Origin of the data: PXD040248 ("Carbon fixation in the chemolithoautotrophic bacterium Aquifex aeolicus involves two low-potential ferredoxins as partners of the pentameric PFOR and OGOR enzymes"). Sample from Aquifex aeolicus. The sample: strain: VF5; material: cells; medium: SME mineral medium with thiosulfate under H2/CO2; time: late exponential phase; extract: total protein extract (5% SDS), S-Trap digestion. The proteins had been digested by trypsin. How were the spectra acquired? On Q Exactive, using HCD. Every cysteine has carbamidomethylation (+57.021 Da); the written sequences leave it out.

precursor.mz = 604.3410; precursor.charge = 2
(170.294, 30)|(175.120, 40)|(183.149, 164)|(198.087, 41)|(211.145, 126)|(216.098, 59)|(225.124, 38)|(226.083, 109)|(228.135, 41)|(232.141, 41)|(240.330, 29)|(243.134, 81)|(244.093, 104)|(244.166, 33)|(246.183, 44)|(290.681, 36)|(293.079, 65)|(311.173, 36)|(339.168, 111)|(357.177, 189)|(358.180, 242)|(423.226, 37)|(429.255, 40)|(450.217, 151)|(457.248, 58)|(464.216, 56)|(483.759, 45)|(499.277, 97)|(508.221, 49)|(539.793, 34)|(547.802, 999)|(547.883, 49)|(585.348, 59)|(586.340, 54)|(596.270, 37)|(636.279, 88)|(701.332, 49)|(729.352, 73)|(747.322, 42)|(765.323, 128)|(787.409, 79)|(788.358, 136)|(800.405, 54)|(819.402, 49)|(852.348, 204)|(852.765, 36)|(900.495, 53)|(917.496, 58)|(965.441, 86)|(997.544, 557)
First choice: IPPLDSQGRPK
Estimated confidence: 0.99
Theoretical neutral mass: 1206.6721 Da
Protein's organism: Aquifex aeolicus
Measured neutral mass: 1206.667 Da
Residues whose order the peaks leave open: D5-S6, Q7-R9, P10-K11
Assigned peaks: y10^2+ = 547.802, y9 = 997.544, a2 = 183.149, b2 = 211.145, y9^2+ = 499.277, y7 = 787.409, y5 = 585.348, internal SQ = 216.098, y8 = 900.495, internal SQ-H2O = 198.087, internal PPLD = 423.226, y2 = 244.166